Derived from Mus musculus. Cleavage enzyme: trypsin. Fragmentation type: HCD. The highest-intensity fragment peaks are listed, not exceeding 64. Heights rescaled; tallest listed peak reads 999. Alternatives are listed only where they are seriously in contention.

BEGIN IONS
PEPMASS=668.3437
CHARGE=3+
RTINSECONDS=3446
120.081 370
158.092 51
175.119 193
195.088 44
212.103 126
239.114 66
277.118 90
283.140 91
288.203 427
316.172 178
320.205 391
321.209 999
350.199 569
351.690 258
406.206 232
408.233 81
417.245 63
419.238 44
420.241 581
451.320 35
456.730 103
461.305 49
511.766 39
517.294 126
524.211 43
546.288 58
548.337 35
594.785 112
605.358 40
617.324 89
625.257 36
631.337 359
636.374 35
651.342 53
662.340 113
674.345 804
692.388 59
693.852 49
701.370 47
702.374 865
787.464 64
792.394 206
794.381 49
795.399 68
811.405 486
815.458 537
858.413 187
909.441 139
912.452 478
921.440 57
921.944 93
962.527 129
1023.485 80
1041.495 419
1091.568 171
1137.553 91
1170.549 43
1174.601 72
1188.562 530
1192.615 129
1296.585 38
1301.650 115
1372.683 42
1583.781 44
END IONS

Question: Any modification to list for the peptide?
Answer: Yes, this peptide has a TMTpro tag on the N-terminus.

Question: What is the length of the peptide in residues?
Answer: 15 amino acid residues.

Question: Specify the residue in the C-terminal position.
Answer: Residue: arginine (R).

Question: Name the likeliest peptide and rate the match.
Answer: [TMTpro]-DPNALFETHGAEEIR
Reliability: 0.99

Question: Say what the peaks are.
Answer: y1+ (175.119), y2+ (288.203), y3+ (417.245), y4+ (546.288), y5+ (617.324), y6+ (674.345), y7+ (811.405), y7++ (406.206), y8+ (912.452), y8++ (456.730), y9+ (1041.495), y10+ (1188.562), y10++ (594.785), y11+ (1301.650), y12+ (1372.683), y14+ (1583.781), y14++ (792.394), b1+ (420.241), b2+ (517.294), b3+ (631.337), b4+ (702.374), b5+ (815.458), b6+ (962.527), b7+ (1091.568), b8+ (1192.615), b10++ (693.852), b13++ (858.413), y1-NH3+ (158.092), y7-NH3+ (794.381), y9-H2O+ (1023.485), y10-H2O+ (1170.549), b8-H2O+ (1174.601), a5+ (787.464), p-H2O+++ (662.340), int. HG (195.088), int. PN (212.103), int. TH (239.114), int. FE (277.118), int. PNA (283.140), immonium F (120.081)

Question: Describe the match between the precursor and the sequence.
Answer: We calculate m/z 668.3433, so the error is +0.6 ppm.

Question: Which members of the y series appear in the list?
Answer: y1, y2, y3, y4, y5, y6, y7, y8, y9, y10, y11, y12 and y14.